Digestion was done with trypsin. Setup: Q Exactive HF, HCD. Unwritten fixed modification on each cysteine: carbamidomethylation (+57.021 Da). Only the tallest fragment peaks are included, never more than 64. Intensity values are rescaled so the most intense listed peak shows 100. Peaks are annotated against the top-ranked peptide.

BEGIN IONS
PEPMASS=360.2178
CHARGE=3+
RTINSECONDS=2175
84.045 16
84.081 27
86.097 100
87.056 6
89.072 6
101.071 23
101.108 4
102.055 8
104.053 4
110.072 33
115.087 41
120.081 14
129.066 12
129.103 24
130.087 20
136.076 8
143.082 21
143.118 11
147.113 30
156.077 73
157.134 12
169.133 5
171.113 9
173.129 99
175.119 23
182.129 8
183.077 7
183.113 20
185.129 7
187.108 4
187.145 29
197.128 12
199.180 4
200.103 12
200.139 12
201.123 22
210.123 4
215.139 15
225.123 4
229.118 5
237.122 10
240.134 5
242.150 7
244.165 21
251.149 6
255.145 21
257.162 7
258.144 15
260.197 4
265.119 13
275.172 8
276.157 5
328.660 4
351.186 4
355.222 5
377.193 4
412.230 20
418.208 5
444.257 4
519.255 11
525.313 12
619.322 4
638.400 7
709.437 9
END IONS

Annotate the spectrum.
y1 +K 147.113
y2 +Q 275.172
y3 +H 412.230
y4 +I 525.313
y5 +L 638.400
y6 +A 709.437
y6 2+ 355.222
b2 +AA 143.082
y1-H2O 129.103
y1-NH3 130.087
y2-H2O 257.162
y2-NH3 258.144
a2 115.087
Imm-Q-NH3 84.045
Imm-K-NH3 84.081
Imm-L/I 86.097
Imm-Q 101.071
Imm-K 101.108
Imm-H 110.072

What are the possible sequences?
{"AAQVALIHQK": "firm, 99%"}

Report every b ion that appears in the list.
b2.

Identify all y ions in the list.
y1, y2, y3, y4, y5 and y6.

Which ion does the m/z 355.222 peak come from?
Identity of m/z 355.222: y6 2+ - the last 6 residues (ALIHQK), charge 2+.

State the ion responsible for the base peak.
The ion Imm-L/I accounts for m/z 86.097: the immonium ion of leucine or isoleucine.